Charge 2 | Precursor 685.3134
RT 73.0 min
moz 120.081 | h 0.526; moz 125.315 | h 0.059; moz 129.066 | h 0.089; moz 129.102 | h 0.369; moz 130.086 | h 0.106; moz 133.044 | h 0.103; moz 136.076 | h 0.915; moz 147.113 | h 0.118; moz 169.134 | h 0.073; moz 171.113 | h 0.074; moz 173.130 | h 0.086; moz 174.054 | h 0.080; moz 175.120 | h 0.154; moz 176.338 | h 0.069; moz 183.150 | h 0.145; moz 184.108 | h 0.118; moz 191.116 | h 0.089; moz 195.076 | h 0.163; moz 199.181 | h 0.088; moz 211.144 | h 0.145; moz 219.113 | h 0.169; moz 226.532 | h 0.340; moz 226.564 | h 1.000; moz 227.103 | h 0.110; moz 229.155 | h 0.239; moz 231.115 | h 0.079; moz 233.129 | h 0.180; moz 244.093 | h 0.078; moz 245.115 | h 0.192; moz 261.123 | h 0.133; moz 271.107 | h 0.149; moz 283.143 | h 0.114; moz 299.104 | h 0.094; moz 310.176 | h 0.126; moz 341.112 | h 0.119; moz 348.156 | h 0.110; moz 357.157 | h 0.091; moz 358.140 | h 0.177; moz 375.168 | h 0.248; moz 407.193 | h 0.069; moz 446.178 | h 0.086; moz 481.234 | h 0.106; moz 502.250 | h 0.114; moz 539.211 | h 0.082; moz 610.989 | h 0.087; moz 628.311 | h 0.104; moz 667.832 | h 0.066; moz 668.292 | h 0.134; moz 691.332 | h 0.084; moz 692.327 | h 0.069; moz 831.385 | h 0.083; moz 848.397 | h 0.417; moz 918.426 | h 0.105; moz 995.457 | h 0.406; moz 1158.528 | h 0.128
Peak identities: 120.081 imm F | 129.102 y1-H2O | 130.086 y1-NH3 | 136.076 imm Y | 147.113 y1 | 184.108 a2 | 195.076 b2-NH3 | 233.129 int. PY-CO | 261.123 int. PY | 310.176 y2 | 357.157 b3-H2O | 358.140 b3-NH3 | 375.168 b3 | 407.193 y3-NH3 | 628.311 y5 | 848.397 y7 | 995.457 y8 | 1158.528 y9
Proposed peptides:
* NPYFYGFGNYK, confident
Backbone bonds with an ion: 6 of 10; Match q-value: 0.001; Neutral mass: 1368.612 Da; Residues the ladder does not order: N1-P2, Y5-G6, F7-N9

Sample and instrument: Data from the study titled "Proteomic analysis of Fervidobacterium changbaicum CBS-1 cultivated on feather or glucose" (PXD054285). Species of origin: Fervidobacterium changbaicum. Sample details: strain: CBS-1; genome: CP026721. The proteins had been digested by trypsin. The instrument was Orbitrap Exploris 480.